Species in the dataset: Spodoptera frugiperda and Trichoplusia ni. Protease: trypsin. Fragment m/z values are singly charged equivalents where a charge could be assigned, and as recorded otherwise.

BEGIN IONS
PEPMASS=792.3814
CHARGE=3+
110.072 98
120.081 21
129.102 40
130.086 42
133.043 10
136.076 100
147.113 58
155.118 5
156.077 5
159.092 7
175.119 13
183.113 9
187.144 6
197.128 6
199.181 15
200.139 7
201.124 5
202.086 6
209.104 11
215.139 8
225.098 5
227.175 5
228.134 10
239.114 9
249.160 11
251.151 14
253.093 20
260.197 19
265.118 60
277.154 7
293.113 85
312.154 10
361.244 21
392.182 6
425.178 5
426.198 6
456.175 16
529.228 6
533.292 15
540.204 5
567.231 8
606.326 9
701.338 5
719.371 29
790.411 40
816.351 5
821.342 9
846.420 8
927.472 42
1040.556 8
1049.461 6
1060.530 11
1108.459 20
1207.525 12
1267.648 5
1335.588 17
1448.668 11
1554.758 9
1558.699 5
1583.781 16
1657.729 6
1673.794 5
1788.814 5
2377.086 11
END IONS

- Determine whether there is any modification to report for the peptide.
  No, none.

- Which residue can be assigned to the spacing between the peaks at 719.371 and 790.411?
  The gap amounts to 71.040; the matching residue is alanine (A) at residue mass 71.037.

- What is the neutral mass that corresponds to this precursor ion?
  Taking the proton mass 1.00728 off the m/z and then multiplying by 3 gives 2374.122 Da.

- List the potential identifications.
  {"YEYLDHTADVQLHAWGDTLK": "99%"}

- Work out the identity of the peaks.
  136.08 (imm. Y); 110.07 (imm. H); 293.11 (b2); 265.12 (a2); 147.11 (y1); 130.09 (y1-NH3); 927.47 (y8); 129.10 (y1-H2O); 790.41 (y7); 719.37 (y6); 361.24 (y3); 253.09 (int(DH)); 1108.46 (b9); 260.20 (y2); 1335.59 (b11); 456.18 (b3); 533.29 (y5); 251.15 (int(LH)); 1207.53 (b10); 249.16 (int(YL-CO)); 1448.67 (b12); 209.10 (int(HA)); 228.13 (int(VQ)); 239.11 (int(HT)); 821.34 (b6); 1040.56 (y9); 846.42 (y15^2); 215.14 (int(TL)); 277.15 (int(YL)); 200.14 (int(VQ-CO)); 159.09 (imm. W); 392.18 (int(YLD)); 1049.46 (b18-H2O^2); 197.13 (int(TL-H2O)); 187.14 (int(TL-CO)); 225.10 (int(DH-CO)); 425.18 (int(DHTA))

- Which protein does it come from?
  Protein archease-like (LOC118262741, A0A2H1WEF7, Spodoptera frugiperda), residues 20 to 39.

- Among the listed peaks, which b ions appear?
  b2, b3, b6, b9, b10, b11 and b12.